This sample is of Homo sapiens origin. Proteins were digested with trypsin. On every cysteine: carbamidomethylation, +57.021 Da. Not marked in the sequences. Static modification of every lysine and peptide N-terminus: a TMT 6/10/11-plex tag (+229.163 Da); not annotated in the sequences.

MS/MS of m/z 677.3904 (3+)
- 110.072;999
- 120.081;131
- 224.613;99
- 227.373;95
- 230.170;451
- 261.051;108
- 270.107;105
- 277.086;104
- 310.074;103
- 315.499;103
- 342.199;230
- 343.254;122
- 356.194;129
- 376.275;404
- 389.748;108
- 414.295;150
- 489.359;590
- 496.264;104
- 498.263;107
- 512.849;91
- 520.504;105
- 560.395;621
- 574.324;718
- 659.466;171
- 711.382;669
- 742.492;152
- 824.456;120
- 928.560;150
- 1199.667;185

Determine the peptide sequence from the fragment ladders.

The 3+ precursor ion, m/z 677.3904, has neutral mass 2029.149 Da.

y series, C-terminal residue first, counted from water plus a proton (19.018):
y1 376.275: +357.257 = K(+229.16)
y2 489.359: +113.084 = L/I
y3 560.395: +71.036 = A
y4 659.466: +99.071 = V
From the last y ion up to MH+: 1370.69 = residues not identified by this step

The b series goes from the N-terminus, and its starting value is a proton (1.007):
b1 343.254: +342.247 = L/I with the terminal +229.16
b2 414.295: +71.041 = A
b3 574.324: +160.029 = C(+57.02)
b4 711.382: +137.058 = H
b5 824.456: +113.074 = L/I

The complement of y 659.466 lies 547.24 from b 824.456: residues not identified by this step

The steps fix LACHL[547.24]VALK, where a mass stands for residues that they leave open. L is written for L/I.

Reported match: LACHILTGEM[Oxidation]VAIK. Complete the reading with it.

LTGEM[Oxidation] weighs 547.231, for the gap of 547.24.
Whole peptide: calculated 2029.147 Da, measured 2029.149.

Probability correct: 99%
Peak annotations: 376.275 (y1 +K) | 489.359 (y2 +I) | 560.395 (y3 +A) | 659.466 (y4 +V) | 343.254 (b1 +L) | 414.295 (b2 +A) | 574.324 (b3 +C) | 711.382 (b4 +H) | 356.194 (b4++) | 824.456 (b5 +I) | 928.560 (y7-CH4SO) | 277.086 (int EM[Oxidation]) | 110.072 (immonium H) | 230.170 (cleaved tag)